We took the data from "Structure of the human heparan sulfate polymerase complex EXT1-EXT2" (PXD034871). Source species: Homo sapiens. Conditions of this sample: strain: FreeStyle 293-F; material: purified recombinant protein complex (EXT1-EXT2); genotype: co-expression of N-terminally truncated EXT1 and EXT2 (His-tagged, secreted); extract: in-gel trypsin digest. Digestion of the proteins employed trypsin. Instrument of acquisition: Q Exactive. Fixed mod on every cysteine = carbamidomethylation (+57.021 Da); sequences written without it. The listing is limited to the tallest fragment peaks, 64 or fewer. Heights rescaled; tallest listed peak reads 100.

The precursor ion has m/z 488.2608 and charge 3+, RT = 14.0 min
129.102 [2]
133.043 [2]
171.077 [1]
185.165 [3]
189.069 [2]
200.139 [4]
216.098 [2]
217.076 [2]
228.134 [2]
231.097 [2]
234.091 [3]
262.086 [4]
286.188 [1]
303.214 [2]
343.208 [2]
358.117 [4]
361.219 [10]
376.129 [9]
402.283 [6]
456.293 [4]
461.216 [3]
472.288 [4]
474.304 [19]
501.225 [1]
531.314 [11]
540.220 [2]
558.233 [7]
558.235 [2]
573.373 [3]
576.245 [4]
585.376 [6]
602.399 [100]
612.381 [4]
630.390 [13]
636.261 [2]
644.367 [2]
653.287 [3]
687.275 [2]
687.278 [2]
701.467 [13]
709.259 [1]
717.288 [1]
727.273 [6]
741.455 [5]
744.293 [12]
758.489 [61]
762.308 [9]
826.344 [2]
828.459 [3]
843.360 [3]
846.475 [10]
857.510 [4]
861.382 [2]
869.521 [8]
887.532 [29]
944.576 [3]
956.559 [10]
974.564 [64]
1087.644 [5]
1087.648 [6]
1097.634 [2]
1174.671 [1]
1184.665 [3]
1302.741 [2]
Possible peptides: {"CTNLSEGVLSVRK": "secure"}
Modifications: only the fixed ones | Monoisotopic mass: 1461.7610 Da | Precursor mass error: -0.3 ppm | Explained intensity: 74% | Bonds covered: 10 of 12 | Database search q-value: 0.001 | Source protein: Exostosin-2 (EXT2, Q93063) | Residues: 286-298 | Neutral mass: 1461.761 Da
Identified fragments:
129.102 [2] y1-H2O
133.043 [2] a1
171.077 [1] n/a
185.165 [3] n/a
189.069 [2] n/a
200.139 [4] int(NL-CO)
216.098 [2] int(TN)
217.076 [2] n/a
228.134 [2] int(NL)
231.097 [2] n/a
234.091 [3] a2
262.086 [4] b2
286.188 [1] y2-NH3
303.214 [2] y2
343.208 [2] int(SVR)
358.117 [4] b3-H2O
361.219 [10] n/a
376.129 [9] b3
402.283 [6] y3
456.293 [4] int(LSVR)
461.216 [3] n/a
472.288 [4] y4-NH3
474.304 [19] n/a
501.225 [1] n/a
531.314 [11] n/a
540.220 [2] n/a
558.233 [7] n/a
558.235 [2] b5-H2O
573.373 [3] n/a
576.245 [4] b5
585.376 [6] y5-NH3
602.399 [100] y5
612.381 [4] n/a
630.390 [13] n/a
636.261 [2] n/a
644.367 [2] n/a
653.287 [3] n/a
687.275 [2] n/a
687.278 [2] b6-H2O
701.467 [13] y6
709.259 [1] n/a
717.288 [1] n/a
727.273 [6] n/a
741.455 [5] n/a
744.293 [12] b7-H2O
758.489 [61] y7
762.308 [9] b7
826.344 [2] n/a
828.459 [3] n/a
843.360 [3] b8-H2O
846.475 [10] n/a
857.510 [4] n/a
861.382 [2] b8
869.521 [8] y8-H2O
887.532 [29] y8
944.576 [3] n/a
956.559 [10] y9-H2O
974.564 [64] y9
1087.644 [5] n/a
1087.648 [6] y10
1097.634 [2] n/a
1174.671 [1] n/a
1184.665 [3] y11-NH3
1302.741 [2] y12